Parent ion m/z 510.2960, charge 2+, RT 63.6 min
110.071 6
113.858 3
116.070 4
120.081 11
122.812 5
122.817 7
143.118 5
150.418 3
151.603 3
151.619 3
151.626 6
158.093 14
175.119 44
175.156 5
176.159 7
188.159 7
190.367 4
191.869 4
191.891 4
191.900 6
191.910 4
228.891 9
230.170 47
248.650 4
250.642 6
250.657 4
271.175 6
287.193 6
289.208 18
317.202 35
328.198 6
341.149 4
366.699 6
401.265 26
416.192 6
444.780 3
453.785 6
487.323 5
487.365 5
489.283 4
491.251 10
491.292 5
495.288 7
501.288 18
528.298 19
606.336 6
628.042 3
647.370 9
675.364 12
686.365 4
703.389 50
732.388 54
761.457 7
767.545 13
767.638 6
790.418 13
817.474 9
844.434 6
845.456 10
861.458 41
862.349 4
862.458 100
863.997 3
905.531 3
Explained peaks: b(6) at 732.388 | y(7) at 703.389 | intact tag at 230.170 | y(1) at 175.119 | b(1) at 317.202 | b(4) at 528.298 | p-H2O^2+ at 501.288 | a(1) at 289.208 | y(1)-NH3 at 158.093 | b(5) at 675.364 | immonium F at 120.081 | a(5) at 647.370 | y(3)-NH3 at 328.198 | y(2)-NH3 at 271.175 | y(6) at 606.336 | int PGGFG at 416.192 | y(7)-NH3 at 686.365
Shortlist: {"(+229.16)-SPGGFGIR": "almost certain"}
Monoisotopic mass: 1018.5763 Da; Precursor mass error: +1.2 ppm; Share of listed intensity explained: 46%; Bond coverage: 6 of 7; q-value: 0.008; Stretches of unproven order: none

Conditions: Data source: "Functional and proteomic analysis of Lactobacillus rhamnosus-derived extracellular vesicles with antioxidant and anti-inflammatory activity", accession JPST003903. Organism of origin: Lacticaseibacillus rhamnosus. Recorded for this sample: strain: BS-Pro-8 (KCTC 15876BP); material: bacterial vesicles (extracellular vesicles and cell-derived vesicles, pooled); method: TMT 6-plex, nano-LC C18, Orbitrap Exploris 480; tmt channels: extracellular vesicles and cell-derived vesicles. For digestion, trypsin was used. Dissociation method: HCD.